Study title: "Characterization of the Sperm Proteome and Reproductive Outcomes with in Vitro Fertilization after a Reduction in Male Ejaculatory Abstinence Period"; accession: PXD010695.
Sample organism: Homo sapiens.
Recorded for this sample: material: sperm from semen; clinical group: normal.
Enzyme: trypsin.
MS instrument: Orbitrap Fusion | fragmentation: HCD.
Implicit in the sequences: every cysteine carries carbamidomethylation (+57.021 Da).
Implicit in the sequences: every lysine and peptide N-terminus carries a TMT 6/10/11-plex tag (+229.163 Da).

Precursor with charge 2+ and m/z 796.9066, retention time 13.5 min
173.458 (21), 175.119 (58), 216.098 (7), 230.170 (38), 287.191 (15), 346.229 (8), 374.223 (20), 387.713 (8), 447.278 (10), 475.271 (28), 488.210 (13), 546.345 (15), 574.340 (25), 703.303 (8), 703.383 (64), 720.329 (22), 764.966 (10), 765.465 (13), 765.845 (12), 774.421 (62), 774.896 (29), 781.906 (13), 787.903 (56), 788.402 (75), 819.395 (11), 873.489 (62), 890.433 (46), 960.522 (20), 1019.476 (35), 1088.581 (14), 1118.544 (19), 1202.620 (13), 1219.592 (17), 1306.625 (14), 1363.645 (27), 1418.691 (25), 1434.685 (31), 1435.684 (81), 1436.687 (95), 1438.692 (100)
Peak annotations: 788.402 is parent-NH3^2+ | 703.383 is b5 | 774.421 is b6 | 873.489 is b7 | 175.119 is y1 | 787.903 is parent-H2O^2+ | 890.433 is y8 | 230.170 is intact tag | 1019.476 is y9 | 475.271 is b3 | 574.340 is b4 | 1418.691 is b12 | 720.329 is y6 | 374.223 is b2 | 960.522 is b8 | 1118.544 is y10 | 1219.592 is y11 | 287.191 is b1 | 546.345 is a4 | 1306.625 is y12 | 1088.581 is b9 | 488.210 is y4-NH3 | 1202.620 is b10 | 819.395 is y7 | 447.278 is a3 | 346.229 is a2 | 703.303 is y6-NH3 | 216.098 is internal SQ
Sequence: GSTVEAVSQNSER, 0.99
PTMs: only the fixed ones | Intensity explained: 65% | Source protein: Tetratricopeptide repeat protein 29 (TTC29, Q8NA56) | Location: 448-460 | Organism: Homo sapiens | Order not fixed by the main ion series: S11-E12